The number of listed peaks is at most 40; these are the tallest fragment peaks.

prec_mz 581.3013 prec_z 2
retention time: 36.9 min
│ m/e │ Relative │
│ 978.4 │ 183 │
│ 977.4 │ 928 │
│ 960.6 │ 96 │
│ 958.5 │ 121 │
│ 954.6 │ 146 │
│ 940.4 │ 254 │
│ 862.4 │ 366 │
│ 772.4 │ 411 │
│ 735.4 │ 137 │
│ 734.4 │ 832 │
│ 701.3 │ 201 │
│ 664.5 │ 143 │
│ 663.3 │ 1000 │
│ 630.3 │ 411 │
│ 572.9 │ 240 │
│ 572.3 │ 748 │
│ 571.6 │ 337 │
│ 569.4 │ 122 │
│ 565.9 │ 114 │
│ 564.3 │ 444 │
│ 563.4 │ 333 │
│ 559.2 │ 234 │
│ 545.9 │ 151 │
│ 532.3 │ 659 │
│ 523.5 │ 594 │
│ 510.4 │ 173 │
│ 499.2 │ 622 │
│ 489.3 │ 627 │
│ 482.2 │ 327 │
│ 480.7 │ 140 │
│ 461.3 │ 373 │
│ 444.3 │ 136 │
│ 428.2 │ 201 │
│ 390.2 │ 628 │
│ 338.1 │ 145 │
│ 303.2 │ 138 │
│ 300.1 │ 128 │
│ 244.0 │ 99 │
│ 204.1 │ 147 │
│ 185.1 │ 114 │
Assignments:
mz,ion
204.1,y_2
303.2,y_3
390.2,y_4
461.3,y_5
532.3,y_6
663.3,y_7
734.4,y_8
862.4,y_9
977.4,y_10
489.3,y_10++
545.9,y_11++
185.1,b_2
300.1,b_3
428.2,b_4
499.2,b_5
630.3,b_6
701.3,b_7
772.4,b_8
958.5,b_10
444.3,y_5-NH3
482.2,b_5-NH3
940.4,b_10-H2O
572.3,precursor-H2O++
664.5,y_7 iso1
735.4,y_8 iso1
978.4,y_10 iso1
Proposed peptides:
1. ALDQAMAASVGK (prob. 0.99)
Calculated monoisotopic mass: 1160.5860 Da
Bonds covered: 10 of 11
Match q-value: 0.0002
Measured neutral mass: 1160.588 Da
Stretches of unproven order: G11-K12

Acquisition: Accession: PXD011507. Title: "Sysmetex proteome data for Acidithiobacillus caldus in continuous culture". Species sampled: Acidithiobacillus caldus. Reference proteome of the acidophilic sulfur-oxidising bacterium Acidithiobacillus caldus grown axenically in continuous culture, part of a biomining project studying planktonic and biofilm cells of single and mixed acidophile cultures on chalcopyrite. Sample details: strain: DSM 8584; genome: GCF_000175575.2; setting: axenic continuous culture, 38 °C; medium: Mackintosh basal salt medium with 5 mM potassium tetrathionate, pH 2.0. Proteolysis was carried out with trypsin. The spectra come from LTQ Orbitrap Elite, and fragmentation was by CID. Fragment m/z values are accurate only to about 0.5.